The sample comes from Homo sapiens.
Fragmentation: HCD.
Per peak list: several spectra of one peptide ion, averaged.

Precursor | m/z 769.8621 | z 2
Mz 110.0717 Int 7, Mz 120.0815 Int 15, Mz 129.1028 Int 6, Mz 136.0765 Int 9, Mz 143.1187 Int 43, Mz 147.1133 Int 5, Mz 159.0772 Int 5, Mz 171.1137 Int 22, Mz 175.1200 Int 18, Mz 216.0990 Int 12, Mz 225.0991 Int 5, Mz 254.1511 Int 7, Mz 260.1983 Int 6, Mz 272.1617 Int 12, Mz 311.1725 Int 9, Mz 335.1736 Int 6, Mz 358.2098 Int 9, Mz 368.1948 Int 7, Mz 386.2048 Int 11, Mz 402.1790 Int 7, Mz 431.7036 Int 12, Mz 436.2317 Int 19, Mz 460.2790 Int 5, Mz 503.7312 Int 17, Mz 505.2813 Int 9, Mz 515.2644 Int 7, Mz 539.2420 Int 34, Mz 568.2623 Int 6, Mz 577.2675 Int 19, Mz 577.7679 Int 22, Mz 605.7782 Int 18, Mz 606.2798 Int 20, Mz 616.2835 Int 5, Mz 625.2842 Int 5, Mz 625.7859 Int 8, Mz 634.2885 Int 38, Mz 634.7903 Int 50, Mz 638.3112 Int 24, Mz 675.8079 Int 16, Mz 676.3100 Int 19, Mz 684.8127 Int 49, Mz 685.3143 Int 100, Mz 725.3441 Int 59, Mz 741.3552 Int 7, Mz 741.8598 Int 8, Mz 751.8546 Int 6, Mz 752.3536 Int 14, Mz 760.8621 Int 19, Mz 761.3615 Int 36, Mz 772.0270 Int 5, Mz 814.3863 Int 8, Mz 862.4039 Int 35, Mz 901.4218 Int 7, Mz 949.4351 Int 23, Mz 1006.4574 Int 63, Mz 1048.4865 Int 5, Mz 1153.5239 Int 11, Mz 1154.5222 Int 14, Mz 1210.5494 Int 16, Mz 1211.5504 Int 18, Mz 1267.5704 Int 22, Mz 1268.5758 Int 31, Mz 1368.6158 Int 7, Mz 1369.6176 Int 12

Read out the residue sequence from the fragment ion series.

From precursor m/z 769.8621 and charge 2+, the neutral mass comes to 1537.710 Da.

The y ions, taken from the C-terminus, build up from water plus a proton (19.018):
y(n) 539.2420: +520.2242 = residues not identified by this step
y(n) 638.3112: +99.0692 = V
y(n) 725.3441: +87.0329 = S
y(n) 862.4039: +137.0598 = H
y(n) 949.4351: +87.0312 = S
y(n) 1006.4574: +57.0223 = G
y(n) 1153.5239: +147.0665 = F
y(n) 1210.5494: +57.0255 = G
y(n) 1267.5704: +57.0210 = G
y(n) 1368.6158: +101.0454 = T
From the end of the y ladder to the whole peptide (MH+): 170.10 = a gap (could be A + V, or G + L/I, in either order)

The b series goes from the N-terminus, and its starting value is a proton (1.007):
b2 171.1137: +170.1064 = a gap (could be A + V, or G + L/I, in either order)
b3 272.1617: +101.0480 = T
b(n) 386.2048: +114.0431 = tentatively N, or G + G
b(n) 814.3863: +428.1815 = residues not identified by this step
b(n) 901.4218: +87.0355 = S

Putting the steps together: {170.1064}TGGFGSHSV{520.2242}. This is not a full sequence.

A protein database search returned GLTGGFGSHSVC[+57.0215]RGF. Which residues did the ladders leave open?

170.1064: GL, 170.106 by calculation
520.2242: C[+57.0215]RGF, 520.222 by calculation
Its calculated mass is 1537.710 Da, and the precursor gives 1537.710.

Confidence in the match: confident
Identified fragments:
539.2420,y4+
638.3112,y5+
725.3441,y6+
862.4039,y7+
431.7036,y7++
949.4351,y8+
1006.4574,y9+
503.7312,y9++
1153.5239,y10+
577.2675,y10++
1210.5494,y11+
605.7782,y11++
1267.5704,y12+
634.2885,y12++
1368.6158,y13+
684.8127,y13++
741.3552,y14++
171.1137,b2+
272.1617,b3+
386.2048,b5+
814.3863,b9+
901.4218,b10+
568.2623,y10-H2O++
625.2842,y12-H2O++
675.8079,y13-H2O++
254.1511,b3-H2O+
311.1725,b4-H2O+
368.1948,b5-H2O+
515.2644,b6-H2O+
143.1187,a2+
358.2098,a5+
760.8621,precursor-H2O++
159.0772,int. TG
216.0990,int. TGG
225.0991,int. SH
110.0717,immonium H
120.0815,immonium F
577.7679,y10++ isotope
606.2798,y11++ isotope
634.7903,y12++ isotope
676.3100,y13-H2O++ isotope
741.8598,y14++ isotope
1154.5222,y10+ isotope
1211.5504,y11+ isotope
1268.5758,y12+ isotope
1369.6176,y13+ isotope